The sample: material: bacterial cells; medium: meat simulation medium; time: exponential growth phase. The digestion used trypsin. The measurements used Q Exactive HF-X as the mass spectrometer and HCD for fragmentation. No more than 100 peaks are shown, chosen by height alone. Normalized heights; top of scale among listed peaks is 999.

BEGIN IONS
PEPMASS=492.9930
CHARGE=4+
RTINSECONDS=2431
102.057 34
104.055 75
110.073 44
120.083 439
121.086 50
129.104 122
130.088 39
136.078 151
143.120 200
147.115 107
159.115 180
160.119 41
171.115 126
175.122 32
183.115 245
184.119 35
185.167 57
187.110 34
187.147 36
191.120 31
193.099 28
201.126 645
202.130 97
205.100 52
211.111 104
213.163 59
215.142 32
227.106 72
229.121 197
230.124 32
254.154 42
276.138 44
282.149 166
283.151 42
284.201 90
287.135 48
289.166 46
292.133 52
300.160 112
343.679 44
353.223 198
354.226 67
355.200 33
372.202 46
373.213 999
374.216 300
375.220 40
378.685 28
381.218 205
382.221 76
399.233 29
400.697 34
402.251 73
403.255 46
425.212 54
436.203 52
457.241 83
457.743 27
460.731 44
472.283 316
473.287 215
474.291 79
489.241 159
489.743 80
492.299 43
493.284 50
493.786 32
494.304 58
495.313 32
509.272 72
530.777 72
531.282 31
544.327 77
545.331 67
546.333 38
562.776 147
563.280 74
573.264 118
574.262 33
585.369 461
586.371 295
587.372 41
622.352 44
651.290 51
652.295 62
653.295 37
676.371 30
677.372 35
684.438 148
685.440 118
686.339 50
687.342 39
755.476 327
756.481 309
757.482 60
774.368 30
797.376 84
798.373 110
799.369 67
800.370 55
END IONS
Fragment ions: 175.122 (y1) | 289.166 (y3) | 436.203 (y4) | 573.264 (y5) | 287.135 (y5 2+) | 343.679 (y6 2+) | 425.212 (y7 2+) | 460.731 (y8 2+) | 489.241 (y9 2+) | 562.776 (y10 2+) | 215.142 (b2) | 774.368 (b7) | 372.202 (y4-CH4SO) | 622.352 (y6-CH4SO) | 457.241 (y9-CH4SO 2+) | 530.777 (y10-CH4SO 2+) | 378.685 (b7-H2O 2+) | 187.147 (a2) | 104.055 (M immonium) | 110.073 (H immonium) | 120.083 (F immonium) | 136.078 (Y immonium) | 121.086 (F immonium isotope) | 457.743 (y9-CH4SO 2+ isotope) | 489.743 (y9 2+ isotope) | 531.282 (y10-CH4SO 2+ isotope) | 563.280 (y10 2+ isotope) | 574.262 (y5 isotope)
Sequence: LTKDDNSAFGAYLHM[Oxidation]GGR
Estimated confidence: 0.99
Elemental formula: C84H129N25O28S; Precursor error: +13.7 ppm; Intensity explained: 20%; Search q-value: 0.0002; Source protein: Elongation factor Ts (tsf, A0AAW9JZS4); Residues: 144-161; Organism: Carnobacterium maltaromaticum; Precursor neutral mass: 1967.943 Da
Likely also present: EVAVIVPEK (2+), giving 147.115 (y1) | 229.121 (b2) | 300.160 (b3) | 373.213 (y3) | 472.283 (y4) | 585.369 (y5) | 684.438 (y6) | 755.476 (y7)